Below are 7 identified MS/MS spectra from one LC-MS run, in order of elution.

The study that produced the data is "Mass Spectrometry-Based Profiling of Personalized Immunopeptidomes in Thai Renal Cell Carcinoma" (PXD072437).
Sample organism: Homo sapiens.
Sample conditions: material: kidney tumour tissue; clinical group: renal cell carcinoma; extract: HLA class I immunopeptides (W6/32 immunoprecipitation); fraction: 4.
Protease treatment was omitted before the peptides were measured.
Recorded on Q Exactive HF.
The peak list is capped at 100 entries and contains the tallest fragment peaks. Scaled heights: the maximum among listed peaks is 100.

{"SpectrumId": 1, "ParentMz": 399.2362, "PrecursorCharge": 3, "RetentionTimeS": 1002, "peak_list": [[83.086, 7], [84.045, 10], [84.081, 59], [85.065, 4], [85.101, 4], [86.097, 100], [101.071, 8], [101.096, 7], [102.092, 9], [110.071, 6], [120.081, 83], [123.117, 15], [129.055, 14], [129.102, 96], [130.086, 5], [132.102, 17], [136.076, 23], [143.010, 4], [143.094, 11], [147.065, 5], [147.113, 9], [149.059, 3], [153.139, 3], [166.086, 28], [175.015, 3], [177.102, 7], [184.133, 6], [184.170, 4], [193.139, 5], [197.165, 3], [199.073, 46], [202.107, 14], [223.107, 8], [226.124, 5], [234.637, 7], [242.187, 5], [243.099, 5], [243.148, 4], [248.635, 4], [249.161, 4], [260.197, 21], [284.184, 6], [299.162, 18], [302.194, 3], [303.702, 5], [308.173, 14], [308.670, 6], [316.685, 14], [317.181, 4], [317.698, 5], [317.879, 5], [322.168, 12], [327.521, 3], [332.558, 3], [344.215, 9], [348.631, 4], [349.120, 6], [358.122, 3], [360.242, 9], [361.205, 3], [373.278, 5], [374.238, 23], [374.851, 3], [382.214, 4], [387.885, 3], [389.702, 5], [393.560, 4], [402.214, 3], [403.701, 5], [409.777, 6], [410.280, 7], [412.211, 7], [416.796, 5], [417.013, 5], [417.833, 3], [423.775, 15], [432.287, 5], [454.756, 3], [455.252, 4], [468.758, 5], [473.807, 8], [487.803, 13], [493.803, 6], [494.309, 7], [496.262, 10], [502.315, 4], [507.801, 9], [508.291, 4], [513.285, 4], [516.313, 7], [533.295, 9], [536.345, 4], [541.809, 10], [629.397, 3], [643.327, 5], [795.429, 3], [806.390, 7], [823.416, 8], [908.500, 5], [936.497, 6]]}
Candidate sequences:
  KRNNFYIKI (0.95)
What each peak is: {"132.102": "y1 +I", "260.197": "y2 +K", "373.278": "y3 +I", "536.345": "y4 +Y", "513.285": "b4", "823.416": "b6 +FY", "412.211": "b6++", "936.497": "b7 +I", "468.758": "b7++", "242.187": "y2-H2O", "382.214": "b3-NH3", "496.262": "b4-NH3", "248.635": "b4-NH3++", "643.327": "b5-NH3", "322.168": "b5-NH3++", "806.390": "b6-NH3", "403.701": "b6-NH3++", "908.500": "a7", "393.560": "prec-NH3+++", "84.081": "imm. K-NH3", "86.097": "imm. L/I", "120.081": "imm. F", "136.076": "imm. Y"}

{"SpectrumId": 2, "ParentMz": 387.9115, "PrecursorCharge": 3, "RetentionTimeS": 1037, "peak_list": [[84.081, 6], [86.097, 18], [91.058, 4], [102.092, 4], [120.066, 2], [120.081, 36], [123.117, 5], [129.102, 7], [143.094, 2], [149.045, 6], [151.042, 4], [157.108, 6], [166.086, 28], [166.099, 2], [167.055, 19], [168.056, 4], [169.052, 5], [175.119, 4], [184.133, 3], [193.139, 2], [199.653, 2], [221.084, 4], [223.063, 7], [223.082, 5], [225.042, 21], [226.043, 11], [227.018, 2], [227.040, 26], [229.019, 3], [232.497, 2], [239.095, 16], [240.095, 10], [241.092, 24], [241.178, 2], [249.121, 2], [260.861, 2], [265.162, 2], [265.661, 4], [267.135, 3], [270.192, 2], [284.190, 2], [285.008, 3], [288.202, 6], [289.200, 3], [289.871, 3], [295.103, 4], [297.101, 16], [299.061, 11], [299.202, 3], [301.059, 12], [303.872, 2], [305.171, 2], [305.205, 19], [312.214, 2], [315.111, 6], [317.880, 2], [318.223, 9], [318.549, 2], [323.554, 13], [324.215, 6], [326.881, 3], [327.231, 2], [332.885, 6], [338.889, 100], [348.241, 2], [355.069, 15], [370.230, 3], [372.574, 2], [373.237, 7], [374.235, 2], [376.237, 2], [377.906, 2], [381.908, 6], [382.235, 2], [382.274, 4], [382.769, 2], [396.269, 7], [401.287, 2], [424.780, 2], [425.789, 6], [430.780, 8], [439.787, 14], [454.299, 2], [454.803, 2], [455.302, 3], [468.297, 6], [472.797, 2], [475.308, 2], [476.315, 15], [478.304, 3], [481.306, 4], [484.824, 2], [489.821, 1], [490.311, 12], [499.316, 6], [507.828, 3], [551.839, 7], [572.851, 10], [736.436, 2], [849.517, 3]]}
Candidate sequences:
  RRILRLSTF (0.95)
What each peak is: {"166.086": "y1 +F", "267.135": "y2 +T", "736.436": "y6", "849.517": "y7 +I", "157.108": "b2++ +RR", "270.192": "b4++ +IL", "348.241": "b5++ +R", "249.121": "y2-H2O", "396.269": "b6-NH3++", "439.787": "b7-NH3++", "489.821": "b8-H2O++", "490.311": "b8-NH3++", "381.908": "prec-H2O+++", "382.235": "prec-NH3+++", "86.097": "imm. L/I", "120.081": "imm. F"}

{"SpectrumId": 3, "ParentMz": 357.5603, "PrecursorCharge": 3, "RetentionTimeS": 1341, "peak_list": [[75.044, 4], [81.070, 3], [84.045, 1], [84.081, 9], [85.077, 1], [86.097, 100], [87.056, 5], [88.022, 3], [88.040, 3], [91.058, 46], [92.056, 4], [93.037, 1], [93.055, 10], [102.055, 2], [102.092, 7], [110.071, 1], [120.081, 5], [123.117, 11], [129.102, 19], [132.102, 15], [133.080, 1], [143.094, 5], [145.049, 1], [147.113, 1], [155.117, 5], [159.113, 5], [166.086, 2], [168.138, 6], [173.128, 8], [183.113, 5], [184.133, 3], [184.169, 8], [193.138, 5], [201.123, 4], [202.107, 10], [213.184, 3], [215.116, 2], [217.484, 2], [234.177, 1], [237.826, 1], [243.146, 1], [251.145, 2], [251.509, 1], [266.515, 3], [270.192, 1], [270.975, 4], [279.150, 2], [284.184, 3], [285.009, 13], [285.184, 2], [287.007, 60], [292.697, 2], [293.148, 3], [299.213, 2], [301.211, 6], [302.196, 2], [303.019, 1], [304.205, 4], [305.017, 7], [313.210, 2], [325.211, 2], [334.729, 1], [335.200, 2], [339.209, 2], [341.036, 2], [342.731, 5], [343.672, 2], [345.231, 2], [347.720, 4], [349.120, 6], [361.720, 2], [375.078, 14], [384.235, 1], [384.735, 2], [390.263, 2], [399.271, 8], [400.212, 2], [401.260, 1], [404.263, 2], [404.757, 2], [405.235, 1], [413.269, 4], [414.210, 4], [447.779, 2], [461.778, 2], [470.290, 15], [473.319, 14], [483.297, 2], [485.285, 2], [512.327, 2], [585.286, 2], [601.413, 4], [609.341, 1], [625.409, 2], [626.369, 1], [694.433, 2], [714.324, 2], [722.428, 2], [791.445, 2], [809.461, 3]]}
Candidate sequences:
  IRNKLSLNL (0.95)
What each peak is: {"132.102": "y1 +L", "270.192": "b2 +IR", "384.235": "b3 +N", "512.327": "b4 +K", "625.409": "b5 +L", "313.210": "b5++", "413.269": "b7++ +SL", "470.290": "b8++ +N", "304.205": "b5-H2O++", "694.433": "b6-H2O", "347.720": "b6-H2O++", "404.263": "b7-H2O++", "404.757": "b7-NH3++", "461.778": "b8-NH3++", "84.081": "imm. K-NH3", "86.097": "imm. L/I", "87.056": "imm. N"}

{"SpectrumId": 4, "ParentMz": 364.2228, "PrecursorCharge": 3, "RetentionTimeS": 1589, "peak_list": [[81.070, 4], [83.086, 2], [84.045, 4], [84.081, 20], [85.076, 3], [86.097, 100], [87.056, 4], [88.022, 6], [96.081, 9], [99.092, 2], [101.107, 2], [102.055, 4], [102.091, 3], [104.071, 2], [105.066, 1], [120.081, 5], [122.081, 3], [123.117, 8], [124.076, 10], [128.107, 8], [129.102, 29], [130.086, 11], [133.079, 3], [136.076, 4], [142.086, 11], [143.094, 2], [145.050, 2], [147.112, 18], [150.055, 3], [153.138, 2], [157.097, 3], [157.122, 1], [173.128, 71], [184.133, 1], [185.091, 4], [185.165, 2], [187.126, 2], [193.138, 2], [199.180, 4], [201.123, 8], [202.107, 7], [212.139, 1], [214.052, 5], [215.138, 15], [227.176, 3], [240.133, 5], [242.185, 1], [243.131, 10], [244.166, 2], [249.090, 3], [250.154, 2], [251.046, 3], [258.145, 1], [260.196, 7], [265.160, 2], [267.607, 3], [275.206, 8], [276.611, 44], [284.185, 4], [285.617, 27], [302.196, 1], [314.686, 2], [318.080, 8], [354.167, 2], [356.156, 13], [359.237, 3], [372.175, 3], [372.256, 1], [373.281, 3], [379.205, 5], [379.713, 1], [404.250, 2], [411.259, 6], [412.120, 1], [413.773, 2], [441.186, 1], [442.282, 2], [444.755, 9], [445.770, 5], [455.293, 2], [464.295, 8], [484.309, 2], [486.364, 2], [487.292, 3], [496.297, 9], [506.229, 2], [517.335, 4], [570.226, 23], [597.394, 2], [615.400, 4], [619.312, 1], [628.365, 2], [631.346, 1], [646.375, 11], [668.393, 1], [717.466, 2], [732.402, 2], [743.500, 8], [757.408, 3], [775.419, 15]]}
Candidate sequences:
  VTM[Oxidation]KEILLK (0.99)
What each peak is: {"147.112": "y1 +K", "260.196": "y2 +L", "373.281": "y3 +L", "486.364": "y4 +I", "615.400": "y5 +E", "743.500": "y6 +K", "372.256": "y6++", "445.770": "y7++ +M[Oxidation]", "496.297": "y8++ +T", "201.123": "b2 +VT", "129.102": "y1-H2O", "130.086": "y1-NH3", "242.185": "y2-H2O", "597.394": "y5-H2O", "413.773": "y7-CH4SO++", "464.295": "y8-CH4SO++", "487.292": "y8-H2O++", "173.128": "a2", "484.309": "internal KEIL", "506.229": "internal TM[Oxidation]KE", "84.045": "imm. E-H2O", "84.081": "imm. K-NH3", "86.097": "imm. L/I", "101.107": "imm. K", "102.055": "imm. E"}

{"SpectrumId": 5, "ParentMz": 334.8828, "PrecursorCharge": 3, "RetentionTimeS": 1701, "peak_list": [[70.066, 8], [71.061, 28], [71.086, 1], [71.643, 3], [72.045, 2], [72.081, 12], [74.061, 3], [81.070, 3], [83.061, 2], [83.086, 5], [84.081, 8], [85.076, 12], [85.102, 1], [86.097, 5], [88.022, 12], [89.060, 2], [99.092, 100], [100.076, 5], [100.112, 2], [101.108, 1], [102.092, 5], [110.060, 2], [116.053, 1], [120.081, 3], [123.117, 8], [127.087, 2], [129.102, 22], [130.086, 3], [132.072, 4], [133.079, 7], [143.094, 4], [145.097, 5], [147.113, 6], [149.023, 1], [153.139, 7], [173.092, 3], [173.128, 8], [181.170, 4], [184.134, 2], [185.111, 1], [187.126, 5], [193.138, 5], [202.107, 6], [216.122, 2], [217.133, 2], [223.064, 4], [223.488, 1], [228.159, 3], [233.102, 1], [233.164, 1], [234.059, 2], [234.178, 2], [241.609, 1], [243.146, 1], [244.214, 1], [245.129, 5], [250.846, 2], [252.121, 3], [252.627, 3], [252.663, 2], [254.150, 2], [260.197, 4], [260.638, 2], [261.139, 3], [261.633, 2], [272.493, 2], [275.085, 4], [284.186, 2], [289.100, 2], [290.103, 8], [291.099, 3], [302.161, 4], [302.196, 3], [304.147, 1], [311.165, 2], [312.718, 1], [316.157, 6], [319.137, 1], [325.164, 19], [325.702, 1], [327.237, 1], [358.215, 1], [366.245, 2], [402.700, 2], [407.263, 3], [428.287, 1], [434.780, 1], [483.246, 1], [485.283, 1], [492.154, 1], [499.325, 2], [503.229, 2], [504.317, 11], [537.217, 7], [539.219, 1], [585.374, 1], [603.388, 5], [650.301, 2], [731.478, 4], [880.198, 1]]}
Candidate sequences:
  ATVKVPFLK (0.99)
What each peak is: {"147.113": "y1 +K", "74.061": "y1++", "260.197": "y2 +L", "407.263": "y3 +F", "504.317": "y4 +P", "252.663": "y4++", "603.388": "y5 +V", "302.196": "y5++", "731.478": "y6 +K", "366.245": "y6++", "173.092": "b2 +AT", "499.325": "b5 +VKV", "129.102": "y1-H2O", "130.086": "y1-NH3", "254.150": "b3-H2O", "145.097": "a2", "70.066": "imm. P", "72.081": "imm. V", "84.081": "imm. K-NH3", "86.097": "imm. L/I", "101.108": "imm. K", "120.081": "imm. F"}

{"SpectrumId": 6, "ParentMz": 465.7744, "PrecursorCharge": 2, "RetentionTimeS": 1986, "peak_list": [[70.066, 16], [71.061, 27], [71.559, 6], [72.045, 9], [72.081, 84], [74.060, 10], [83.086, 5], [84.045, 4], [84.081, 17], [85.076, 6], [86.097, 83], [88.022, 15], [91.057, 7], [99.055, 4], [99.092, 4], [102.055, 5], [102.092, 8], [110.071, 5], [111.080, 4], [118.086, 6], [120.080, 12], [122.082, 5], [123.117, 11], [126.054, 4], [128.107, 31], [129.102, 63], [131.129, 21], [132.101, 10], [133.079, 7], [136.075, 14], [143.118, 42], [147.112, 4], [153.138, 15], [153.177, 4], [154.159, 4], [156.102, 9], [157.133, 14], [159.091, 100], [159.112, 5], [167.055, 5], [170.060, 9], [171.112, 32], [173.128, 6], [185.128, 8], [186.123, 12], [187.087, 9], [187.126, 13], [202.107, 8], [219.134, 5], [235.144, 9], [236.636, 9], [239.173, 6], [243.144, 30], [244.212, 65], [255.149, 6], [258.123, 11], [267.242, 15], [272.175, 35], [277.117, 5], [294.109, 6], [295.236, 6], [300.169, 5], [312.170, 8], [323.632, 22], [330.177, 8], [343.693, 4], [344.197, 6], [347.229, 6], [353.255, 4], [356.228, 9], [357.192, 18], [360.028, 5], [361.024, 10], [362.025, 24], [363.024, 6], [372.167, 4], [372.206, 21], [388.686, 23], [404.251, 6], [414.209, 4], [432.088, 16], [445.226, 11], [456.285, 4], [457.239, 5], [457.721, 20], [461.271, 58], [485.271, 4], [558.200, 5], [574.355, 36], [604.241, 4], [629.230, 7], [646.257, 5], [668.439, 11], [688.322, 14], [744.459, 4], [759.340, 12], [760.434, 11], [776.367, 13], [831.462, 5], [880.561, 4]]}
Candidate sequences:
  VAWIGGKSL (0.99)
What each peak is: {"132.101": "y1 +L", "219.134": "y2 +S", "347.229": "y3 +K", "404.251": "y4 +G", "461.271": "y5 +G", "574.355": "y6 +I", "760.434": "y7 +W", "171.112": "b2 +VA", "357.192": "b3 +W", "372.206": "y7-NH3++", "143.118": "a2", "243.144": "internal GGK", "330.177": "internal GGKS", "356.228": "internal IGGK", "72.081": "imm. V", "84.081": "imm. K-NH3", "86.097": "imm. L/I", "159.091": "imm. W"}

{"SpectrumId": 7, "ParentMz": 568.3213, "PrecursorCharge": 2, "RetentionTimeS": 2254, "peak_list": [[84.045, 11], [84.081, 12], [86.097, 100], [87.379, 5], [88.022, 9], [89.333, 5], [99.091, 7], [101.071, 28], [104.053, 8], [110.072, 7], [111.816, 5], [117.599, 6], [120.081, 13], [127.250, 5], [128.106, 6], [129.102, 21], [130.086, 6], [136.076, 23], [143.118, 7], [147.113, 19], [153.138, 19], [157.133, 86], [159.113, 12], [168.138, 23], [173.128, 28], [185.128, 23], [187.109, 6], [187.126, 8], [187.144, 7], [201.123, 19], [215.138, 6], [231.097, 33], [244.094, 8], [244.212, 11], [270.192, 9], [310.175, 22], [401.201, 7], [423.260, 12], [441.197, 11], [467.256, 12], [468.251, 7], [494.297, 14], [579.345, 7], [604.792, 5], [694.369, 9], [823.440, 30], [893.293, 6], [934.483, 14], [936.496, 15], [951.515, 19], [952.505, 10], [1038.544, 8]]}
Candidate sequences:
  ALQDTLALYK (0.99)
What each peak is: {"147.113": "y1 +K", "310.175": "y2 +Y", "423.260": "y3 +L", "494.297": "y4 +A", "951.515": "y8", "185.128": "b2 +AL", "129.102": "y1-H2O", "130.086": "y1-NH3", "934.483": "y8-NH3", "467.256": "y8-H2O++", "157.133": "a2", "187.144": "internal TL-CO", "215.138": "internal TL", "244.094": "internal QD", "401.201": "internal DTLA", "84.045": "imm. Q-NH3", "84.081": "imm. K-NH3", "86.097": "imm. L/I", "101.071": "imm. Q", "136.076": "imm. Y"}